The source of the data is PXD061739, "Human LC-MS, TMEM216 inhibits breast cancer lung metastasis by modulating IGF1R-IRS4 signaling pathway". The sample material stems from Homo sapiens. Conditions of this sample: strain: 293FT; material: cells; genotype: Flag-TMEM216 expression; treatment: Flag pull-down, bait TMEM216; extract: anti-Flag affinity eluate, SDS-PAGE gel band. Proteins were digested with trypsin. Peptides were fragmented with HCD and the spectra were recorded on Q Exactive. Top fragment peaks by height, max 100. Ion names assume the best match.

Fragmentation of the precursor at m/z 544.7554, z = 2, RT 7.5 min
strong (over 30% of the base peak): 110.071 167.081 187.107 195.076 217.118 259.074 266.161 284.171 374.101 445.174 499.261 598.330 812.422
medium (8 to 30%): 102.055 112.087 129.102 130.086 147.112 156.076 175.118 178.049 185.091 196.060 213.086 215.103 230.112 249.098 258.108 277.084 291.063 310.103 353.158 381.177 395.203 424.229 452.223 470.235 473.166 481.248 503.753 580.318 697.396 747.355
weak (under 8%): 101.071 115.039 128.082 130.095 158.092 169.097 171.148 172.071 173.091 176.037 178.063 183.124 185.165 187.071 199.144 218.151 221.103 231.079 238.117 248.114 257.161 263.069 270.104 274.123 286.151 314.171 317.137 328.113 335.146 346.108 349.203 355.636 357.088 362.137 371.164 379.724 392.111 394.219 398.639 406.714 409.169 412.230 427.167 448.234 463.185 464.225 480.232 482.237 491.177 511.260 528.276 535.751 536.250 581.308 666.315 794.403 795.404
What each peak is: 147.112 -> y1, 284.171 -> y2, 412.230 -> y3, 499.261 -> y4, 598.330 -> y5, 697.396 -> y6, 349.203 -> y6^2, 812.422 -> y7, 406.714 -> y7^2, 480.232 -> y8^2, 277.084 -> b2, 392.111 -> b3, 491.177 -> b4, 129.102 -> y1-H2O, 130.086 -> y1-NH3, 266.161 -> y2-H2O, 394.219 -> y3-H2O, 395.203 -> y3-NH3, 481.248 -> y4-H2O, 482.237 -> y4-NH3, 580.318 -> y5-H2O, 795.404 -> y7-NH3, 448.234 -> y8-CH4SO^2, 213.086 -> b2-CH4SO, 259.074 -> b2-H2O, 328.113 -> b3-CH4SO, 374.101 -> b3-H2O, 473.166 -> b4-H2O, 463.185 -> b8-NH3^2, 102.055 -> a1, 535.751 -> parent-H2O^2, 169.097 -> VS-H2O internal, 171.148 -> VV-CO internal, 187.107 -> VS internal, 199.144 -> VV internal, 215.103 -> DV internal, 263.069 -> M[+15.9949]D internal, 314.171 -> DVV internal, 335.146 -> SQH-H2O internal, 353.158 -> SQH internal, 362.137 -> M[+15.9949]DV internal, 452.223 -> VSQH internal, 101.071 -> Q immonium, 110.071 -> H immonium
Candidate sequences:
1. EM[+15.9949]DVVSQHK | confident
Theoretical neutral mass: 1087.4968 Da; Error: -0.5 ppm; Explained intensity: 62%; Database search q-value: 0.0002; From protein: Stalled ribosome sensor GCN1 (GCN1, Q92616); Protein's organism: Homo sapiens; Precursor neutral mass: 1087.496 Da